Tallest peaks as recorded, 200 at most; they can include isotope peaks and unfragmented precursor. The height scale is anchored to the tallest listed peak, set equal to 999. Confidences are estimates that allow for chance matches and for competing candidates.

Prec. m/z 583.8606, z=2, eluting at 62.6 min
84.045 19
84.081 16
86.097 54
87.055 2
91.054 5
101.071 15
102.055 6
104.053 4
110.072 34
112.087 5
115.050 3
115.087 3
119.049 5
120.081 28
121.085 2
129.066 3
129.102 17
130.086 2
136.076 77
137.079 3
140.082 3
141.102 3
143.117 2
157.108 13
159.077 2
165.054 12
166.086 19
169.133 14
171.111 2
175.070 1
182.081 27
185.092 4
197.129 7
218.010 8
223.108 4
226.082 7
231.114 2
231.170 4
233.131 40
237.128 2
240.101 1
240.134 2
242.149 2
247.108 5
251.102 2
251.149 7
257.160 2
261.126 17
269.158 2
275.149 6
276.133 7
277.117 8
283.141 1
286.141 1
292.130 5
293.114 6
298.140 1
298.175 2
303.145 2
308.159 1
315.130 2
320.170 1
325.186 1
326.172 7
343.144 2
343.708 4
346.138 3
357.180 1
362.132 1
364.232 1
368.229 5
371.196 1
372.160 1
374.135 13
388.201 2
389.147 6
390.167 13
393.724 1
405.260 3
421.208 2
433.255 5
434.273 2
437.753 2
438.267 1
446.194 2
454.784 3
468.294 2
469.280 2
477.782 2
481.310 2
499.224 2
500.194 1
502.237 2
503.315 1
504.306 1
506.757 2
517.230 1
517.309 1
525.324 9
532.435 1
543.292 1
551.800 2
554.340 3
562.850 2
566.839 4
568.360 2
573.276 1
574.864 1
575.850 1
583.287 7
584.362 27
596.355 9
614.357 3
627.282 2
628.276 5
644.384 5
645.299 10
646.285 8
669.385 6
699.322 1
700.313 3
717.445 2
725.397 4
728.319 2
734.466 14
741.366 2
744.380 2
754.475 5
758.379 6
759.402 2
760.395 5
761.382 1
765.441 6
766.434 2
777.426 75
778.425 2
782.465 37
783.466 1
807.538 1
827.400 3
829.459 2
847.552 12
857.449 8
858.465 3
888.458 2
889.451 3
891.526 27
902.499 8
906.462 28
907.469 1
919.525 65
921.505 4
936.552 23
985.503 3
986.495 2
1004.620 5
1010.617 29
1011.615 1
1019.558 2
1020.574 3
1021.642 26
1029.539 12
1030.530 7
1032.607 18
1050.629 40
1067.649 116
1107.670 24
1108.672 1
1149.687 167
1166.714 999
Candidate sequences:
#1 RYLPRLHLV - near certain, 99%
Modifications: none; Calculated mass: 1165.7084 Da; Error: -1.5 ppm; Share of listed intensity explained: 55%; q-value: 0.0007; Species: Homo sapiens; Measured neutral mass: 1165.707 Da; Residues whose order the peaks leave open: P4-R5
Peak identities:
mz,ion
86.097,immonium L/I
110.072,immonium H
112.087,immonium R-NH3
136.076,immonium Y
137.079,immonium Y isotope
231.170,y(2)
303.145,b(2)-NH3
320.170,b(2)
343.708,b(5)^2+
368.229,y(3)
405.260,a(3)
433.255,b(3)
481.310,y(4)
525.324,b(8)^2+
574.864,parent-H2O^2+
669.385,b(5)-NH3
717.445,y(6)-NH3
734.466,y(6)
782.465,b(6)-NH3
783.466,b(6)-NH3 isotope
847.552,y(7)
919.525,b(7)-NH3
936.552,b(7)
1010.617,y(8)
1011.615,y(8) isotope
1032.607,b(8)-NH3
1166.714,parent

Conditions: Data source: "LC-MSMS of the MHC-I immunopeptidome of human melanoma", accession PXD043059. Organism(s): Homo sapiens. Conditions of this sample: extract: MHC class I immunoprecipitated peptides. Measurement was carried out with no protease digestion. MS/MS acquired on orbitrap.